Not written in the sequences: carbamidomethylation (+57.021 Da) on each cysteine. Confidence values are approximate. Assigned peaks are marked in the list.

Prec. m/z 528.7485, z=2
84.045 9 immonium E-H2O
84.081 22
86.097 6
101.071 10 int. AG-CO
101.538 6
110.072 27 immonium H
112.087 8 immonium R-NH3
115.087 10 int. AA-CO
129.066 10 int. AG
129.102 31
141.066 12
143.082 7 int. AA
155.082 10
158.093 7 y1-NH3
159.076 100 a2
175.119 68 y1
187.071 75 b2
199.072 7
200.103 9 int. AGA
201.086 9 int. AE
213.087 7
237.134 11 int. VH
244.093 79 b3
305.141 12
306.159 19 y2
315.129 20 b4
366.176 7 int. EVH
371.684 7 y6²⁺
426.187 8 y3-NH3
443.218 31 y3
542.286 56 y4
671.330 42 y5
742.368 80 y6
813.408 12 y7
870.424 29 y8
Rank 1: DAGAAEVHMR
Posterior probability: 0.99
Mods: none
Elemental formula: C42H69N15O15S
Mass error: +0.6 ppm
Matched intensity: 87%
Cleavages seen: 8 of 9
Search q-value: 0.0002
From protein: Amidophosphoribosyltransferase (purF, A0A1I7NWA4)
Residues: 389-398
Stretches of unproven order: D1-A2

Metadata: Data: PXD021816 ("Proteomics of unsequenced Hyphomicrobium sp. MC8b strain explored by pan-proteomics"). Sample source (organism): Hyphomicrobium sp. MC8b. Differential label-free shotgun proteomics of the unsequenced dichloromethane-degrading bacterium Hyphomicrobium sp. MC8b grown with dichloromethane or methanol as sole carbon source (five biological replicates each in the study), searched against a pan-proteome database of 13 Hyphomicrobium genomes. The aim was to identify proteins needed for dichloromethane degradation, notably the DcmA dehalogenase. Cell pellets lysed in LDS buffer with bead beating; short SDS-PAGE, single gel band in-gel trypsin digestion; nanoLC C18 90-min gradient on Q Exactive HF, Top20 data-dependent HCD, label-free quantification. Recorded for this sample: strain: MC8b; material: cells; medium: mineral minimal medium; time: exponential phase; genome: PRJEB40967. Digestion enzyme: trypsin. The measurements were made on Q Exactive HF.